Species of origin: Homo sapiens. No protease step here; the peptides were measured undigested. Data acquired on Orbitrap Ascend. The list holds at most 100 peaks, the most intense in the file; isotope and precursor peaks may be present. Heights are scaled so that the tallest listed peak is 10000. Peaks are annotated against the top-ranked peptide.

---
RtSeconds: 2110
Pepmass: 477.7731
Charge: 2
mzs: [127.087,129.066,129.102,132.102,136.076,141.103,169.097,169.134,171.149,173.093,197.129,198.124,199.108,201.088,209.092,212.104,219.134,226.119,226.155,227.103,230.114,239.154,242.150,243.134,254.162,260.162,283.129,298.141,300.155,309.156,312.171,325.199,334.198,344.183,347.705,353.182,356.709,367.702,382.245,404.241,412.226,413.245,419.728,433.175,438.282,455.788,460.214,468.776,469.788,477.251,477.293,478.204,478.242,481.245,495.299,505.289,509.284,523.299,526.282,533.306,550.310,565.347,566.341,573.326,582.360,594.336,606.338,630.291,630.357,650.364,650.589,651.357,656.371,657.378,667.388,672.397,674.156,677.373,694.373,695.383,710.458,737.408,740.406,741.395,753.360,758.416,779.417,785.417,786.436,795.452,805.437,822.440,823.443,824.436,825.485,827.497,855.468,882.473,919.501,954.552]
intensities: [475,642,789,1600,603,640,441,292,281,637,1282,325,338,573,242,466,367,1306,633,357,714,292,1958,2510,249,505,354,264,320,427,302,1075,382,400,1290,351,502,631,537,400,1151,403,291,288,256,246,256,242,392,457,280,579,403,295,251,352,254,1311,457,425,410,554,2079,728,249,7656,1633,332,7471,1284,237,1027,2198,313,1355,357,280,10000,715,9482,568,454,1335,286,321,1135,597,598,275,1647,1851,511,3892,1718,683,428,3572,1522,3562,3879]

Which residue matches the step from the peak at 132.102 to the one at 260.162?
The spacing comes out at 128.060. That corresponds to glutamine (Q), residue mass 128.059.

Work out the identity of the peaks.
y1 +L (132.102), y2 +Q (260.162), b2 +AP (169.097), b3 +R (325.199), b5 +PT (523.299), b6 +A (594.336), b7 +T (695.383), b8 +Q (823.443), b8++ (412.226), y2-H2O (242.150), y2-NH3 (243.134), y3-NH3 (344.183), b4-H2O (404.241), b5-H2O (505.289), b7-H2O (677.373), b8-H2O (805.437), a2 (141.103), a6 (566.341), a7 (667.388), a8 (795.452), int. TA (173.093), int. PT (199.108), int. TQ-H2O (212.104), int. TQ (230.114), int. PR (254.162)

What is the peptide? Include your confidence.
APRPTATQL (prob. 99%)
Likely co-fragmented peptide: VPQPSGRTL (2+, m/z 477.77): b2 (197.129), y5 (533.306), y6 (630.357), y7 (758.416), y8 (855.468)